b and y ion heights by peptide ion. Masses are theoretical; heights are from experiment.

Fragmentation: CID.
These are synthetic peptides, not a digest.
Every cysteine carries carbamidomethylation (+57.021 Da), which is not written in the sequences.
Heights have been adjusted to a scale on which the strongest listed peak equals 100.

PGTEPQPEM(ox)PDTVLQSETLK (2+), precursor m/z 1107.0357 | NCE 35
385.17:12 [b4]
577.32:12 [y5]
610.28:29 [b6]
705.38:12 [y6]
753.87:4 [y13++]
802.40:29 [y14++]
818.46:38 [y7]
836.38:25 [b8]
914.95:92 [y16++]
917.53:12 [y8]
979.47:17 [y17++]
983.41:29 [b9]
1018.58:50 [y9]
1030.00:4 [y18++]
1058.51:12 [y19++]
1080.47:17 [b10]
1195.49:21 [b11]
1230.66:67 [y11]
1296.54:12 [b12]
1377.69:8 [y12]
1395.61:12 [b13]
1506.74:8 [y13]
1508.69:12 [b14]
1603.79:100 [y14]
1636.75:4 [b15]
1723.78:4 [b16]
1828.90:33 [y16]

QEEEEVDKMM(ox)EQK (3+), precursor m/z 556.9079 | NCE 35
258.11:12 [b2]
275.17:4 [y2]
276.13:2 [y4++]
341.65:2 [y5++]
387.15:4 [b3]
404.21:1 [y3]
405.70:8 [y6++]
463.21:20 [y7++]
494.22:2 [b8++]
512.74:28 [y8++]
516.19:4 [b4]
551.25:100 [y4]
577.27:12 [y9++]
633.25:5 [b10++]
641.79:18 [y10++]
682.29:3 [y5]
697.78:9 [b11++]
706.31:16 [y11++]
744.30:4 [b6]
761.81:3 [b12++]
770.83:3 [y12++]
810.38:3 [y6]

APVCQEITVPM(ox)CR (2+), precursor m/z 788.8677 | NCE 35
428.20:2 [b4]
482.18:2 [y3]
511.24:1 [y8++]
556.25:3 [b5]
579.24:100 [y4]
655.29:3 [y10++]
678.31:15 [y5]
685.30:8 [b6]
753.35:8 [y12++]
779.35:34 [y6]
798.38:5 [b7]
892.44:12 [y7]
899.43:5 [b8]
998.50:26 [b9]
1021.48:8 [y8]
1149.54:5 [y9]
1309.57:3 [y10]
1408.64:2 [y11]

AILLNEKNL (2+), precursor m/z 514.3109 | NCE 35
185.13:46 [b2]
246.14:13 [y2]
298.21:53 [b3]
374.24:14 [y3]
391.74:4 [b7++]
411.30:31 [b4]
422.25:72 [y7++]
448.76:68 [b8++]
478.79:10 [y8++]
503.28:21 [y4]
525.34:5 [b5]
617.33:90 [y5]
654.38:20 [b6]
730.41:69 [y6]
782.48:40 [b7]
843.49:100 [y7]
896.52:47 [b8]

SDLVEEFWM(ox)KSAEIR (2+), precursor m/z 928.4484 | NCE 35
288.20:16 [y2]
316.15:7 [b3]
415.22:6 [b4]
417.25:6 [y3]
425.73:1 [y7++]
488.28:13 [y4]
518.77:2 [y8++]
544.26:6 [b5]
575.31:43 [y5]
592.30:6 [y9++]
641.29:1 [b10++]
656.82:14 [y10++]
673.30:10 [b6]
684.81:2 [b11++]
703.41:30 [y6]
720.33:1 [b12++]
721.34:22 [y11++]
770.88:10 [y12++]
784.85:4 [b13++]
820.37:12 [b7]
827.42:100 [y13++]
841.39:3 [b14++]
850.45:21 [y7]
884.93:6 [y14++]
1006.45:9 [b8]
1036.52:38 [y8]
1153.49:9 [b9]
1183.59:38 [y9]
1281.58:5 [b10]
1312.64:23 [y10]
1368.61:5 [b11]
1439.65:3 [b12]
1441.68:18 [y11]
1540.75:3 [y12]
1568.69:13 [b13]
1681.78:6 [b14]

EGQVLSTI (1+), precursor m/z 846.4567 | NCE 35
315.13:11 [b3]
414.20:22 [b4]
433.27:5 [y4]
527.28:100 [b5]
532.33:11 [y5]
614.31:53 [b6]
660.39:4 [y6]
715.36:68 [b7]
717.41:1 [y7]

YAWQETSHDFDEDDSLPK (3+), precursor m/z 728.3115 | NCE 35
235.11:5 [b2]
244.17:5 [y2]
421.19:4 [b3]
444.28:4 [y4]
549.25:4 [b4]
559.31:6 [y5]
633.26:6 [b10++]
659.28:4 [y11++]
674.34:9 [y6]
678.29:3 [b5]
690.78:12 [b11++]
702.80:6 [y12++]
753.32:11 [y13++]
755.30:4 [b12++]
803.38:11 [y7]
812.81:5 [b13++]
817.84:23 [y14++]
870.33:5 [b14++]
881.87:28 [y15++]
913.84:3 [b15++]
918.41:12 [y8]
970.38:5 [b16++]
974.91:100 [y16++]
1010.43:17 [y17++]
1018.91:1 [b17++]
1065.47:3 [y9]
1180.50:2 [y10]

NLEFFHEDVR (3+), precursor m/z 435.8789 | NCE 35
175.12:2 [y1]
228.13:11 [b2]
274.19:15 [y2]
328.16:2 [y5++]
357.18:2 [b3]
401.70:10 [y6++]
475.23:18 [y7++]
516.72:5 [b8++]
539.75:100 [y8++]
596.29:7 [y9++]